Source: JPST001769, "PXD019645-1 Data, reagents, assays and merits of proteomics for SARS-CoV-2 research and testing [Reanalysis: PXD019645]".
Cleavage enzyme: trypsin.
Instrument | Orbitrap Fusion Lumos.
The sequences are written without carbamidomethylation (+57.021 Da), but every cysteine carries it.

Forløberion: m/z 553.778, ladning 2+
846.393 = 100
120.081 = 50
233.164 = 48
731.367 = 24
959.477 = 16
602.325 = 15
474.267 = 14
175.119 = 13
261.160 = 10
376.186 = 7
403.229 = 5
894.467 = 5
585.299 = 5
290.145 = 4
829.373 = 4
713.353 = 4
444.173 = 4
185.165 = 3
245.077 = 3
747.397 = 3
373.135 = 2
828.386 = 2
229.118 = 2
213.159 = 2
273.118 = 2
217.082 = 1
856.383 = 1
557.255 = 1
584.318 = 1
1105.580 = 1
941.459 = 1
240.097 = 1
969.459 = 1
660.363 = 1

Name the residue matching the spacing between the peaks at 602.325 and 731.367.
gap=129.042; residue=glutamate (E); residue mass=129.043

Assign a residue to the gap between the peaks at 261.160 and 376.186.
A gap of 115.026 fits aspartate (D), residue mass 115.027.

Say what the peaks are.
846.393 y_7; 120.081 imm(F); 233.164 a_2; 731.367 y_6; 959.477 y_8; 602.325 y_5; 474.267 y_4; 175.119 y_1; 261.160 b_2; 376.186 b_3; 403.229 y_3; 585.299 y_5-NH3; 290.145 y_2; 829.373 y_7-NH3; 713.353 y_6-H2O; 444.173 int(DEQA); 245.077 int(DE); 373.135 int(DEQ); 828.386 y_7-H2O; 229.118 int(LD); 273.118 y_2-NH3; 217.082 int(DE-CO); 584.318 y_5-H2O; 941.459 y_8-H2O

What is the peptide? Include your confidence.
1. FLDEQAIDR (very high, 99%)

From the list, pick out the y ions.
y1, y2, y3, y4, y5, y6, y7 and y8.

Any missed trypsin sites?
No.

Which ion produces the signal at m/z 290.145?
The ion y_2 accounts for m/z 290.145: the last 2 residues (DR), charge 1+.